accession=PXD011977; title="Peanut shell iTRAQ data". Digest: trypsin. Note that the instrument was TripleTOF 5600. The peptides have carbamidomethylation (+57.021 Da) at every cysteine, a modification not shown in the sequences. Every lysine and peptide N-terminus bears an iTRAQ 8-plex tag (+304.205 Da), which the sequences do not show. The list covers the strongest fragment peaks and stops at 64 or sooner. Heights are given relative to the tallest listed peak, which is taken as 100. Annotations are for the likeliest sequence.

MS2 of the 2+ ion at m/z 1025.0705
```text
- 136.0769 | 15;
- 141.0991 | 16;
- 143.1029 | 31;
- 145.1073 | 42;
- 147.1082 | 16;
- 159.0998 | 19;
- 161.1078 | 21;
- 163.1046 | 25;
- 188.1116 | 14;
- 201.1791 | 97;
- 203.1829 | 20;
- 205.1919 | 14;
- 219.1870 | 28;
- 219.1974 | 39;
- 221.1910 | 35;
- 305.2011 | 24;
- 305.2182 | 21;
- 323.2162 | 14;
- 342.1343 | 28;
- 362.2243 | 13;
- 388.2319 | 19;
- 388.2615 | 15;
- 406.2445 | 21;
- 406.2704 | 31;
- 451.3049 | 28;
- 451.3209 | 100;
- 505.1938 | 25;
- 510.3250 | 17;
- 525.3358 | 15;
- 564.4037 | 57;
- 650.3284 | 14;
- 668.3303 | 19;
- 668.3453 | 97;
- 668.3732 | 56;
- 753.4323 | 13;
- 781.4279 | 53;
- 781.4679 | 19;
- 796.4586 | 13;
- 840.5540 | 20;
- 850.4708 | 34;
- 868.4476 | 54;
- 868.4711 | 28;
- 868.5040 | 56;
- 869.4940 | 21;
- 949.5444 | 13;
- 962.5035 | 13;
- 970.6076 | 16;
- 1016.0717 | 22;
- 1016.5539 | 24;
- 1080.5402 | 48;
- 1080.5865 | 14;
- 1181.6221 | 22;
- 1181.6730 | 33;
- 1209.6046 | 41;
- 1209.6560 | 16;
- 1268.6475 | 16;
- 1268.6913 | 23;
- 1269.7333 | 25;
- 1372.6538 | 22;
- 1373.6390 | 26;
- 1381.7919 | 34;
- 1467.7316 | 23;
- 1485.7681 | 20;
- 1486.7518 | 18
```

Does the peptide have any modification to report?
Modifications to report: none.

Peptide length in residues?
12 residues long.

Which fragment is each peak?
451.32 y(1); 564.40 y(2); 840.55 y(4); 1181.67 y(7); 1268.69 y(8); 1381.79 y(9); 668.35 b(3); 781.43 b(4); 868.47 b(5); 1080.54 b(7); 1209.60 b(8); 1372.65 b(9); 1485.77 b(10); 850.47 b(5)-H2O; 1467.73 b(10)-H2O; 525.34 a(2); 1016.07 parent-H2O 2+; 1016.55 parent-NH3 2+; 505.19 int. PDEY; 136.08 imm. Y

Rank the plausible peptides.
TFDLSPDEYILK
Reliability: 99%